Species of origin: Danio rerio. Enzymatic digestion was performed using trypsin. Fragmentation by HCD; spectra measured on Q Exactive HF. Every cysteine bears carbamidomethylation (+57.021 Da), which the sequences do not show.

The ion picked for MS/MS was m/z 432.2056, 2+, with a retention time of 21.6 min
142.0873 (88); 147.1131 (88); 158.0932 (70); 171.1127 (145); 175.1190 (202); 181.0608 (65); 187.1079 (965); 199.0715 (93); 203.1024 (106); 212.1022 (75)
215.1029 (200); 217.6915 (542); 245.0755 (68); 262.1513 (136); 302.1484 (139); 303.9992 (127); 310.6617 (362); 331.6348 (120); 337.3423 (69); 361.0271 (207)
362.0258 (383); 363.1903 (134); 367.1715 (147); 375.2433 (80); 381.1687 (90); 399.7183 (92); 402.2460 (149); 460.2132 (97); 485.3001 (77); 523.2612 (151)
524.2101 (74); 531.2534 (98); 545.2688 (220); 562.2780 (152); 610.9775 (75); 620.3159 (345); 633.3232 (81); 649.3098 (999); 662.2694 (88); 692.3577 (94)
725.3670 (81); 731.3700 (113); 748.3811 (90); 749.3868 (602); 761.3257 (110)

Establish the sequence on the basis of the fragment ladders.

The precursor is at m/z 432.2056, its charge is 2+, and its neutral mass is 862.397 Da.

From the C-terminus, the y series, with water plus one proton (19.018) as its origin:
y1 175.1190: +156.1012 = R
y3 402.2460: +227.1270 = possibly A + R, or L/I + N, or Q + V
y4 562.2780: +160.0320 = C(+57.02)
y5 649.3098: +87.0318 = S
y6 748.3811: +99.0713 = V
Gap from the last y ion to MH+: 115.02 = D

These singly charged ions give only part of the sequence: DVSC[gap 227.1270]R.

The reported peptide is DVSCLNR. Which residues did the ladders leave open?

227.1270 Da is LN, whose residues add up to 227.127.
Whole peptide: calculated 862.397 Da, measured 862.397.

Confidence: 0.98
What each peak is:
| m/z | ion |
|---|---|
| 158.0932 | y1-NH3 |
| 175.1190 | y1 |
| 187.1079 | a2 |
| 215.1029 | b2 |
| 402.2460 | y3 |
| 562.2780 | y4 |
| 649.3098 | y5 |
| 748.3811 | y6 |